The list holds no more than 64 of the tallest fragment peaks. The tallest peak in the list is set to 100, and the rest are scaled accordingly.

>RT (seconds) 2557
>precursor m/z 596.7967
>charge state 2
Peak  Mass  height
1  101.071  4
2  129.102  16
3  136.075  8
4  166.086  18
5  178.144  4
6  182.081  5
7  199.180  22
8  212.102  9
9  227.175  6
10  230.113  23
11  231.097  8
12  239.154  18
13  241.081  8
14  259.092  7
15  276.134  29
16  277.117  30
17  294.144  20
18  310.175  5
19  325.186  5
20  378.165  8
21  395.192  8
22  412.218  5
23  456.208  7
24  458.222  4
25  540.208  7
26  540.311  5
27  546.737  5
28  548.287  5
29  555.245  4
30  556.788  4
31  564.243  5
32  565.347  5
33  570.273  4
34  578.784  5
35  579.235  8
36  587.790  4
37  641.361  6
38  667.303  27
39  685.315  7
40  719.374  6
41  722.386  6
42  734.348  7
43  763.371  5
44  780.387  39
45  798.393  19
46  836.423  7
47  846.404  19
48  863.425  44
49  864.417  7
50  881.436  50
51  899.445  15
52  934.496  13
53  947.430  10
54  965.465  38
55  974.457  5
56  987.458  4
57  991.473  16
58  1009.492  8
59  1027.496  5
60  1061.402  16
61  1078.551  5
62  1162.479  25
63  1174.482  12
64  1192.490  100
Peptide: EEKSPNLTQF
Estimated probability: 99%
Modifications: none
Cleavages seen: 6 of 9
Taxon: Homo sapiens
Order not shown by the fragments: K3-S4, P5-N6
Fragment ions:
immonium Q 101.071
y1 166.086
a2 231.097
b2-18 241.081
b2 259.092
y2-18 276.134
y2-17 277.117
y2 294.144
internal PNL 325.186
y3-17 378.165
y3 395.192
internal SPNL 412.218
b4-18 456.208
prec-18^2 587.790
b6-18 667.303
b6 685.315
y6 719.374
b7-18 780.387
b7 798.393
b8-18 881.436
b8 899.445
y8 934.496
b9-18 1009.492
b9 1027.496

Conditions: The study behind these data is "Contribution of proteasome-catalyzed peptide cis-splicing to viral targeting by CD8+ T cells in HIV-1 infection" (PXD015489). Origin (species): Homo sapiens. The peptides were measured without protease digestion. The mass spectrometer used for acquisition was Orbitrap Fusion Lumos.